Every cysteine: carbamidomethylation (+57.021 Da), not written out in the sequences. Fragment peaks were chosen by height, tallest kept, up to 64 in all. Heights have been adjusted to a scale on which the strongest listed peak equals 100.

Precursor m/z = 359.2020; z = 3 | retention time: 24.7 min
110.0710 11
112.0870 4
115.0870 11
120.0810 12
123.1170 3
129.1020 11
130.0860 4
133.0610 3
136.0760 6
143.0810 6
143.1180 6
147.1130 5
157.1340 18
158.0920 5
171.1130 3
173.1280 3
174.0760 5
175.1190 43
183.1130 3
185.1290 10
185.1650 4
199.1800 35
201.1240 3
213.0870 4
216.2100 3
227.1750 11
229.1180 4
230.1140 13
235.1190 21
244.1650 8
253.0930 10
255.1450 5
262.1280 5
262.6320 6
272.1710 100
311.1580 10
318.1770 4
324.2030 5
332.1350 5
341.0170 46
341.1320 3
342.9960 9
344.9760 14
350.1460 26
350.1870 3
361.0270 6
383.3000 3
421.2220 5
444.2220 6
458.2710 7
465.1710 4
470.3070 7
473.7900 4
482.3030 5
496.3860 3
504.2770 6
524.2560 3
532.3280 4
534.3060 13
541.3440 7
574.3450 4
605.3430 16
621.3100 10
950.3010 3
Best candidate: ILLDPHDPR
Est. probability: 98%
Modifications: none
Theoretical neutral mass: 1074.5822 Da
Explained intensity: 42%
Bonds covered: 5 of 8
Neutral mass: 1074.584 Da
Order not shown by the fragments: L3-D4, H6-D7
Ion assignments:
110.0710 11 H immonium
112.0870 4 R-NH3 immonium
115.0870 11 unknown
120.0810 12 unknown
123.1170 3 unknown
129.1020 11 unknown
130.0860 4 unknown
133.0610 3 unknown
136.0760 6 unknown
143.0810 6 unknown
143.1180 6 unknown
147.1130 5 unknown
157.1340 18 unknown
158.0920 5 y1-NH3
171.1130 3 unknown
173.1280 3 unknown
174.0760 5 unknown
175.1190 43 y1
183.1130 3 unknown
185.1290 10 unknown
185.1650 4 unknown
199.1800 35 a2
201.1240 3 unknown
213.0870 4 unknown
216.2100 3 unknown
227.1750 11 b2
229.1180 4 unknown
230.1140 13 unknown
235.1190 21 unknown
244.1650 8 unknown
253.0930 10 unknown
255.1450 5 y2-NH3
262.1280 5 unknown
262.6320 6 y4++
272.1710 100 y2
311.1580 10 y5++
318.1770 4 unknown
324.2030 5 unknown
332.1350 5 unknown
341.0170 46 unknown
341.1320 3 unknown
342.9960 9 unknown
344.9760 14 unknown
350.1460 26 int DPH
350.1870 3 unknown
361.0270 6 unknown
383.3000 3 unknown
421.2220 5 unknown
444.2220 6 unknown
458.2710 7 unknown
465.1710 4 int DPHD
470.3070 7 unknown
473.7900 4 unknown
482.3030 5 unknown
496.3860 3 unknown
504.2770 6 unknown
524.2560 3 y4
532.3280 4 unknown
534.3060 13 unknown
541.3440 7 unknown
574.3450 4 unknown
605.3430 16 unknown
621.3100 10 y5
950.3010 3 unknown

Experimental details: Organisms in this study: Homo sapiens and Mycobacterium tuberculosis H37Rv. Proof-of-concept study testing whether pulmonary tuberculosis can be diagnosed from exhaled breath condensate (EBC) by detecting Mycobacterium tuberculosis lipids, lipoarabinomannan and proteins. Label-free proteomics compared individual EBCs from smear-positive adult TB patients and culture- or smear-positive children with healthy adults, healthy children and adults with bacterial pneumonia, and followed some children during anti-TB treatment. Proteolysis: trypsin. Acquisition instrument: Q Exactive HF-X.